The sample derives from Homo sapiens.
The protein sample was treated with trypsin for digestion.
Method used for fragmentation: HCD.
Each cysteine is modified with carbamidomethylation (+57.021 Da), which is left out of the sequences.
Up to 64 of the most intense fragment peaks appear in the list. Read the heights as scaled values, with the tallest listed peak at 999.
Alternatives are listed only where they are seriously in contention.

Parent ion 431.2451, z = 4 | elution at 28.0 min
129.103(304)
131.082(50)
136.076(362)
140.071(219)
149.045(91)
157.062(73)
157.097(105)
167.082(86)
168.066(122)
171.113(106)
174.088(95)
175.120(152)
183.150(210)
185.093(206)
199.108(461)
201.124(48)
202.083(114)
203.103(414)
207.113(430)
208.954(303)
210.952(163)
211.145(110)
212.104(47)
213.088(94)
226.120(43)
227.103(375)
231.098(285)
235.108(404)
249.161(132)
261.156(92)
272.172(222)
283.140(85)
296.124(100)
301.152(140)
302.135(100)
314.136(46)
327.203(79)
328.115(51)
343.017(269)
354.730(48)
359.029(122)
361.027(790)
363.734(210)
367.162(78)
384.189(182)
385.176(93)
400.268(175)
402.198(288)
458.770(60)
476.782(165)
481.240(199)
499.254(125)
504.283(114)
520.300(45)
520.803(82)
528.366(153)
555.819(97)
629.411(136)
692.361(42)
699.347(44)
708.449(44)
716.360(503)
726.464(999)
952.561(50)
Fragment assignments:
ion	m/z
a2	174.088
y1	175.120
b2	202.083
y2	272.172
b3-H2O	283.140
int. SPE-H2O	296.124
b3	301.152
int. SPE	314.136
int. PTK	327.203
y6-H2O++	354.730
y6++	363.734
b4-H2O	384.189
b4-NH3	385.176
y3	400.268
b4	402.198
y8++	476.782
b5-H2O	481.240
b5	499.254
y9++	520.300
y4	528.366
y10++	555.819
y5	629.411
y6-H2O	708.449
y6	726.464
y8	952.561
Proposed sequence: NSVTPLASPEPTKKPR
Posterior probability: 0.99
Modified residues: none
Formula: C75H128N22O24
Calculated monoisotopic mass: 1720.9472 Da
From protein: 6-phosphofructo-2-kinase/fructose-2,6-bisphosphatase 3 (PFKFB3, Q16875)
Protein's organism: Homo sapiens
Precursor neutral mass: 1720.951 Da
Order taken from the database: N1-S2, P9-E10